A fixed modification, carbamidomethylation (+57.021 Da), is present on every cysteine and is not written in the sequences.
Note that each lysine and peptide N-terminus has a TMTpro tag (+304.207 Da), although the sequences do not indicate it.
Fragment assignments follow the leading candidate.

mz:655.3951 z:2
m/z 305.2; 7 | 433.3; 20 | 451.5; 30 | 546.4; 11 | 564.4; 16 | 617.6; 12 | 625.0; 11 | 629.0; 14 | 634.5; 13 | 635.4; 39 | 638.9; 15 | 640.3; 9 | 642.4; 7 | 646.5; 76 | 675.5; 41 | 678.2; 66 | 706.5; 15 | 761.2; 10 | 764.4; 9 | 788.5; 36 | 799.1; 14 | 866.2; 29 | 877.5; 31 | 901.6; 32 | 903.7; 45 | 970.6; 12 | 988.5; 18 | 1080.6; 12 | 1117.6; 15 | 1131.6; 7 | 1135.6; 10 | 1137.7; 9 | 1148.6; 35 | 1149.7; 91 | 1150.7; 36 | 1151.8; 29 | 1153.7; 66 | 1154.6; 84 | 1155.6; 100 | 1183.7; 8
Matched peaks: y5 (635.4), y6 +E (764.4), y7 +L (877.5), b1 +Q (433.3), b2 +L (546.4), b3 +E (675.5), b4 +I (788.5), b5 +L (901.6), b6 +S (988.5), b7 +F (1135.6), y2-NH3 (305.2), b6-H2O (970.6), b7-H2O (1117.6), precursor-H2O++ (646.5)
Peptide: QLEILSFR
Conf.: near certain, 99%
Mods: only the fixed ones
Theoretical neutral mass: 1308.7726 Da
Share of listed intensity explained: 31%
Bond coverage: 7 of 7
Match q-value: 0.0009
Protein's organism: Mus musculus

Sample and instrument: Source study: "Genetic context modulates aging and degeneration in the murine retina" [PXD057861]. The analysed material came from Mus musculus. Experimental condition: material: retina; mixed conditions: nine mouse strains at 4, 12 and 18 months, both sexes, plus pooled carrier channel. Proteolysis was carried out with trypsin. MS instrument: Orbitrap Eclipse | fragmentation: CID. Low-resolution MS/MS; allow 0.5 m/z on fragment masses.